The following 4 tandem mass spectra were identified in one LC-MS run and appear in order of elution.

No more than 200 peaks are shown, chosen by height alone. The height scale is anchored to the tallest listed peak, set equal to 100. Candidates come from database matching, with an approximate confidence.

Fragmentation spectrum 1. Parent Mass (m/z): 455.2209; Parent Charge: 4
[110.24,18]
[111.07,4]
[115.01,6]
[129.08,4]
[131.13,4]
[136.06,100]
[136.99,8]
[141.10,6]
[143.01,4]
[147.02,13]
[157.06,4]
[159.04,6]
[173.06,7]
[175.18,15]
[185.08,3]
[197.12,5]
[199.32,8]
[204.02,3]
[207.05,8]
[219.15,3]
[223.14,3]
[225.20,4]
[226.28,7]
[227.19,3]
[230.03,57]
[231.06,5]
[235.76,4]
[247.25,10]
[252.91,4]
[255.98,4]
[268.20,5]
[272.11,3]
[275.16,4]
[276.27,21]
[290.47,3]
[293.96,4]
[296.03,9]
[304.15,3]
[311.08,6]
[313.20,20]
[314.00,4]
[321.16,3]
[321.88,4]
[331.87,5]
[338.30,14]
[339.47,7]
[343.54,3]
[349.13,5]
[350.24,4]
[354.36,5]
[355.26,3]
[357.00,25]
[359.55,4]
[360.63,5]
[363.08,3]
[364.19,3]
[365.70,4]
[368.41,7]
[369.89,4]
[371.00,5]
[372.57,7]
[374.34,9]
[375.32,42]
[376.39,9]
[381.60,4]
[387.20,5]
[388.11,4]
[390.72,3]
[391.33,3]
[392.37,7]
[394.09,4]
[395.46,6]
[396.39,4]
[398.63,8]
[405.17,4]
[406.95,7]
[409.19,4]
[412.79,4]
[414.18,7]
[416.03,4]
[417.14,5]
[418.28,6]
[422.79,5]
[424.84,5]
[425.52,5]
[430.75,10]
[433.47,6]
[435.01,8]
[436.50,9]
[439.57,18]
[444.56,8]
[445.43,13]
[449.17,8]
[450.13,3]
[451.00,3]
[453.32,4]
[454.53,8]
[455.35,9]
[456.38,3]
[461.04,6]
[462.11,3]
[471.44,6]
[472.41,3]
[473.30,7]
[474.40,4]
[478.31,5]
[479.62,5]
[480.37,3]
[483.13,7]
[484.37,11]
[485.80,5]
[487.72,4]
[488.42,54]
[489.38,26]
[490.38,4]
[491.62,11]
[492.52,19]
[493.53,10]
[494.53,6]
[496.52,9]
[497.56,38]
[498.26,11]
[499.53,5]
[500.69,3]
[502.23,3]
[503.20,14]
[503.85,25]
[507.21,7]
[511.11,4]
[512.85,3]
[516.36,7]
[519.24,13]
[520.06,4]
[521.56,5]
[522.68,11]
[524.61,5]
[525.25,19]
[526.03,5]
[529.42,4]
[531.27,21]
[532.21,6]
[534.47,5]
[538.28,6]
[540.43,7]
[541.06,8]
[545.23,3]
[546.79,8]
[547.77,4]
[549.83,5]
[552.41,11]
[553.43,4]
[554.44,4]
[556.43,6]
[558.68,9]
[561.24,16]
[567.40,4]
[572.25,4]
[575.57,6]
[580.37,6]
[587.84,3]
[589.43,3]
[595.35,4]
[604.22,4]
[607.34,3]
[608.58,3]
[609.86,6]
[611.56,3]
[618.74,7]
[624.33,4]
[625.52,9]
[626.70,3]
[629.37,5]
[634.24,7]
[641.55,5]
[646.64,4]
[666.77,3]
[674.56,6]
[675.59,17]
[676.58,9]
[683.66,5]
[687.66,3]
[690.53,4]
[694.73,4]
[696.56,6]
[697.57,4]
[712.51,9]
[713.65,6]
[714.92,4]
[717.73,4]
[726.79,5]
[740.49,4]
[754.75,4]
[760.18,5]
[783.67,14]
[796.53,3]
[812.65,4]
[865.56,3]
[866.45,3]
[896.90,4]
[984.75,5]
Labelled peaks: 110.24 -> H immonium, 136.06 -> Y immonium, 175.18 -> y1, 276.27 -> y2, 357.00 -> y6^2, 375.32 -> y3, 376.39 -> y3 isotope, 488.42 -> y4, 492.52 -> y9^2, 561.24 -> y10^2, 625.52 -> y5, 626.70 -> y5 isotope, 675.59 -> y12^2, 712.51 -> y6, 783.67 -> y7
Proposed peptides:
  YM[Oxidation]GTNDHSIASHLVTR 99%
Formula: C76H120N24O26S
Stretches of unproven order: Y1-T4, N5-D6, S8-I9

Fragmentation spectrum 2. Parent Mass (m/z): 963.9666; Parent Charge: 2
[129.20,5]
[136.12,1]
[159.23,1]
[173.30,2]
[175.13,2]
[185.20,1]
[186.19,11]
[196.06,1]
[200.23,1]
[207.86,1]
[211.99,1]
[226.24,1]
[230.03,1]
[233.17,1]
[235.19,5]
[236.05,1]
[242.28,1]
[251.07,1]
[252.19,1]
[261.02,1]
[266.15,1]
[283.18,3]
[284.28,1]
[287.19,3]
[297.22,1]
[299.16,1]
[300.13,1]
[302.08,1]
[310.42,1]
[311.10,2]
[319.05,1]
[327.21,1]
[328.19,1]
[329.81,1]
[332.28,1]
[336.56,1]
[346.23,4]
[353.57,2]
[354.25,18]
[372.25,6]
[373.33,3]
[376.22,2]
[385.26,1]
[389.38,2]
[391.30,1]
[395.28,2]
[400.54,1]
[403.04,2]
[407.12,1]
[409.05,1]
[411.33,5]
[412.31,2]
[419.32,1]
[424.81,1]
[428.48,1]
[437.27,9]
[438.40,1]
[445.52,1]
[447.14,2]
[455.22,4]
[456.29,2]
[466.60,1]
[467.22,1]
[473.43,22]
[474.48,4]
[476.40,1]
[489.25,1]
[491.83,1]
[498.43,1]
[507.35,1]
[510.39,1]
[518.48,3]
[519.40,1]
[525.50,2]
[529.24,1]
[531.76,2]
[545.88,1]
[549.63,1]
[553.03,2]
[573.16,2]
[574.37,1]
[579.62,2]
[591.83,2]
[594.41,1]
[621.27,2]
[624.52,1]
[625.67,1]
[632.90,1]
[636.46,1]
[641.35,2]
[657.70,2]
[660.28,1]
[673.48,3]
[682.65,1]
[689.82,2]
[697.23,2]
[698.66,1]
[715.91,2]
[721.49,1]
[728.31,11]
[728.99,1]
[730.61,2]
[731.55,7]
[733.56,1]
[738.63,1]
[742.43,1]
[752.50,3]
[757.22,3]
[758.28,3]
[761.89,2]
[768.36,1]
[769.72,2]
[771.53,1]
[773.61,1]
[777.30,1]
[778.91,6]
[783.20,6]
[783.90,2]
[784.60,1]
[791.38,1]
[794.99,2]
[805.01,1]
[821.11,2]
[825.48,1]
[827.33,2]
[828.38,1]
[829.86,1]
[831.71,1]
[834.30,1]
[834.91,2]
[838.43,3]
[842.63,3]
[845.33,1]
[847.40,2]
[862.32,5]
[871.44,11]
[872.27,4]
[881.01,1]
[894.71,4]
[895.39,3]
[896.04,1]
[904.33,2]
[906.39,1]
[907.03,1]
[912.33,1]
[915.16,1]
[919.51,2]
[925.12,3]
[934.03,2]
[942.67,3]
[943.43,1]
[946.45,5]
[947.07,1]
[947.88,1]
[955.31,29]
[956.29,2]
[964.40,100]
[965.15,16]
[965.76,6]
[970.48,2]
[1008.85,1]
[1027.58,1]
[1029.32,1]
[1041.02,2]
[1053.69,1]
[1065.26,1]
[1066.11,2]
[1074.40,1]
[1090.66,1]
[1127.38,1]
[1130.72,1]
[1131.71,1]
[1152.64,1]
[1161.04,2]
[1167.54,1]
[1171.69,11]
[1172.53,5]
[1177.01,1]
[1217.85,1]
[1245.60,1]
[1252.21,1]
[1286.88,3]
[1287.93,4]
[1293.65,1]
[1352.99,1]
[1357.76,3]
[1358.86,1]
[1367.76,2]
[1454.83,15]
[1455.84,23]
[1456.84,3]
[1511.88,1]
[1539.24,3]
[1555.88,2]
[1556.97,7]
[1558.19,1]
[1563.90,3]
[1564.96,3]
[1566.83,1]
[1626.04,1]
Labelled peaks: 136.12 -> Y immonium, 159.23 -> a2, 226.24 -> b3-18, 354.25 -> b4-18, 372.25 -> b4, 389.38 -> y3, 455.22 -> b5-18, 473.43 -> b5, 474.48 -> b5 isotope, 518.48 -> y4, 519.40 -> y4 isotope, 641.35 -> b7, 728.31 -> y12^2, 731.55 -> y6, 842.63 -> y14^2, 894.71 -> y7, 919.51 -> b9, 955.31 -> p-18^2, 1171.69 -> y9, 1172.53 -> y9 isotope, 1286.88 -> y10, 1293.65 -> b12-17, 1357.76 -> y11, 1358.86 -> y11 isotope, 1454.83 -> y12, 1555.88 -> y13
Proposed peptides:
  ADGKTPADYNYNVEITR 99%
Formula: C83H127N23O30
Stretches of unproven order: A1-G3, N12-V13, I15-R17

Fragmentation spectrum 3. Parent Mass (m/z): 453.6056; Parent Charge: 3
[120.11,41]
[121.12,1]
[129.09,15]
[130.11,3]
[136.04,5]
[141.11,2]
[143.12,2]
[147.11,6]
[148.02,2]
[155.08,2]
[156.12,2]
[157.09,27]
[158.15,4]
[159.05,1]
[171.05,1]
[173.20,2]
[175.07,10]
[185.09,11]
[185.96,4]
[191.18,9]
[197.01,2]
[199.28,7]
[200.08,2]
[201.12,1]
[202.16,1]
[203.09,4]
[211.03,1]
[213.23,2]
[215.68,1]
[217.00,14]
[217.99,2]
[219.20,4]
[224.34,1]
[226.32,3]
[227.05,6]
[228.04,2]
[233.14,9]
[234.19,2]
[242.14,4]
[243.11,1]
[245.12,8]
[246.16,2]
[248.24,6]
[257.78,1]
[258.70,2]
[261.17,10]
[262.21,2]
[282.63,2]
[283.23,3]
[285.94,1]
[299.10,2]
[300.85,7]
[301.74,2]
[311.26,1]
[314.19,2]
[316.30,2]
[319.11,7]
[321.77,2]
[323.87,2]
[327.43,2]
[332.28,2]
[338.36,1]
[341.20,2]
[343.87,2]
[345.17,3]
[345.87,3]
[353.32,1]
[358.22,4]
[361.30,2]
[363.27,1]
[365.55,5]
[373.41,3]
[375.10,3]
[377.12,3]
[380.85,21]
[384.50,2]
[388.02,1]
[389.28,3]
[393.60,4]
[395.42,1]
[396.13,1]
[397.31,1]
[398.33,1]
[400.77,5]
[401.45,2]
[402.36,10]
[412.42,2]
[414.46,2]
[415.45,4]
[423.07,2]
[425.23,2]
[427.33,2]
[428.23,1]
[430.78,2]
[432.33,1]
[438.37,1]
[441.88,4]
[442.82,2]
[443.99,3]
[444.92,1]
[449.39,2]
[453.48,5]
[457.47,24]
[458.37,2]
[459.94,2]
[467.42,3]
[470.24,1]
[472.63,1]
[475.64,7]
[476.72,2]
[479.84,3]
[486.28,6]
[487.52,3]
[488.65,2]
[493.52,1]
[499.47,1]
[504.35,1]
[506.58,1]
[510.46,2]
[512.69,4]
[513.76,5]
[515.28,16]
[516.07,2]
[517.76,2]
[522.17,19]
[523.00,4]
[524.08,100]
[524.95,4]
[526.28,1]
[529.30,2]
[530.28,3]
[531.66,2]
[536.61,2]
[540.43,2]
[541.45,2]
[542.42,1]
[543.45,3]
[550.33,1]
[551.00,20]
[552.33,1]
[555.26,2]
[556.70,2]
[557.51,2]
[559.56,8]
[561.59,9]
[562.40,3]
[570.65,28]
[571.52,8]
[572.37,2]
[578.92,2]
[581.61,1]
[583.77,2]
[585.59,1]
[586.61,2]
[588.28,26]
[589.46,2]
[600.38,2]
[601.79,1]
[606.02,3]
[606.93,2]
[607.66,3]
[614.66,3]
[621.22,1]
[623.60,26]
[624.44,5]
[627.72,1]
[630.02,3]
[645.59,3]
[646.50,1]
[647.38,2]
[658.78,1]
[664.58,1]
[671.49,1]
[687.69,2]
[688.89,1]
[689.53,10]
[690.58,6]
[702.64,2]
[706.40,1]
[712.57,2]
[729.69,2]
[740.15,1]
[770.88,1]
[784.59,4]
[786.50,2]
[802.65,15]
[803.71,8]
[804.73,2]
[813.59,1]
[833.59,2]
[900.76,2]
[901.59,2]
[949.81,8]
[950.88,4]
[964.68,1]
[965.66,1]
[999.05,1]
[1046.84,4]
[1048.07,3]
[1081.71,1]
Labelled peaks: 120.11 -> F immonium, 129.09 -> y1-18, 157.09 -> a2 or b4^2, 185.09 -> b2, 248.24 -> y2, 524.08 -> y9^2, 559.56 -> y10^2, 561.59 -> y5, 562.40 -> y5 isotope, 588.28 -> y11^2, 623.60 -> y12^2, 689.53 -> y6, 690.58 -> y6 isotope, 802.65 -> y7, 803.71 -> y7 isotope, 949.81 -> y8, 950.88 -> y8 isotope, 1046.84 -> y9
Proposed peptides:
  LAGAPFLKIEATK 99%
Formula: C64H107N15O17
Stretches of unproven order: I9-A11, T12-K13

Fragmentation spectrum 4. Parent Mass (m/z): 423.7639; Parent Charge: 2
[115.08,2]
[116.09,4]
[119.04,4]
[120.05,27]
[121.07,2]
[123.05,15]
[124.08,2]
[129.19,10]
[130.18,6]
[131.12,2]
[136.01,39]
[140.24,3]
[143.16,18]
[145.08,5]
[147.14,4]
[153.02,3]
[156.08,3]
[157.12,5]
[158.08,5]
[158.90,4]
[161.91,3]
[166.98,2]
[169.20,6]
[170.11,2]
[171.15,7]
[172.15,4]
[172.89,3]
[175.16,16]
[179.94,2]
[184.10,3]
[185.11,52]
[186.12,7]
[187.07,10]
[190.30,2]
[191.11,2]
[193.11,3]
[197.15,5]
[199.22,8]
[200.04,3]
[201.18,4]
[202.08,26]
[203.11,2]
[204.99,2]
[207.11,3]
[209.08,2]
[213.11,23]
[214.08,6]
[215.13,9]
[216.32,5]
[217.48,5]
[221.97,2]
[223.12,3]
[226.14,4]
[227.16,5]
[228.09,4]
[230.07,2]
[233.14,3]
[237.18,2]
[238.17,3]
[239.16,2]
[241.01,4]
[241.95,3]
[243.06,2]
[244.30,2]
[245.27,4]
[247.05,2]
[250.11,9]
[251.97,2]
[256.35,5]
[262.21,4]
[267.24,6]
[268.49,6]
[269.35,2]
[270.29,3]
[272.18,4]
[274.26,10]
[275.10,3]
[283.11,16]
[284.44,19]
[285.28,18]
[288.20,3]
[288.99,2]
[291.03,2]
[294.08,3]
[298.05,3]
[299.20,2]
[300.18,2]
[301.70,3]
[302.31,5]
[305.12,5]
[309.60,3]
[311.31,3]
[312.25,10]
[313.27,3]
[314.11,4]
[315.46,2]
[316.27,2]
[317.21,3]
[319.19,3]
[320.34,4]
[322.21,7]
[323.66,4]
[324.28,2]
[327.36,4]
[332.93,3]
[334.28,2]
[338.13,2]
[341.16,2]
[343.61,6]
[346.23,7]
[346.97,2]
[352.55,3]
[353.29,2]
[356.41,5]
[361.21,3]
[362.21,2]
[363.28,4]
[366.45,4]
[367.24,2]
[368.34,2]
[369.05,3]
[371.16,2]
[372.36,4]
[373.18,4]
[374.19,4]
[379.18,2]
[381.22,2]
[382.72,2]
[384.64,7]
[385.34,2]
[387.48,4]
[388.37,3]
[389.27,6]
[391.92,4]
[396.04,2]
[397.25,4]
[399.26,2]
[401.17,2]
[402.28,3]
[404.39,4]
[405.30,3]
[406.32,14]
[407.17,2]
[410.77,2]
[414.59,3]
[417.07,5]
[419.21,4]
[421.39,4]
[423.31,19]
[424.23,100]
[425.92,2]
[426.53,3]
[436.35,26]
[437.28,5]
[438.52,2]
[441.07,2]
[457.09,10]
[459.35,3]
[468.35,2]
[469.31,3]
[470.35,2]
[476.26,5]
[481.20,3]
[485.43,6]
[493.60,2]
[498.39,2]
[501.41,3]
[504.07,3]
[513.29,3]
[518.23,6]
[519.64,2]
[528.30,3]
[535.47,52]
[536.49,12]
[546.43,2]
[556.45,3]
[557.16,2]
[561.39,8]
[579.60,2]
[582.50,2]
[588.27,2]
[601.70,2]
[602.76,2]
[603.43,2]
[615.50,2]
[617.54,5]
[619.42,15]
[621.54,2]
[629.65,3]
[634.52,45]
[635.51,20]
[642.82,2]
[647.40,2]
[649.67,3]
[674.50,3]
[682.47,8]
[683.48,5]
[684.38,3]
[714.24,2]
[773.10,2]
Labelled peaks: 120.05 -> F immonium, 157.12 -> y1-18, 175.16 -> y1, 185.11 -> a2, 213.11 -> b2, 284.44 -> a3, 312.25 -> b3, 436.35 -> y4, 437.28 -> y4 isotope, 468.35 -> b5, 535.47 -> y5, 536.49 -> y5 isotope, 615.50 -> b6, 634.52 -> y6, 635.51 -> y6 isotope
Proposed peptides:
  VLVVGFGR 95%
Formula: C40H67N11O9
Stretches of unproven order: V1-L2

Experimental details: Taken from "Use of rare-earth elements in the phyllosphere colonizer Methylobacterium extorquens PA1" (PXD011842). Sample source (organism): Methylorubrum extorquens PA1. The sample was digested using trypsin. Which instrument and fragmentation? Orbitrap Fusion and HCD. Low-resolution MS/MS; allow 0.5 m/z on fragment masses.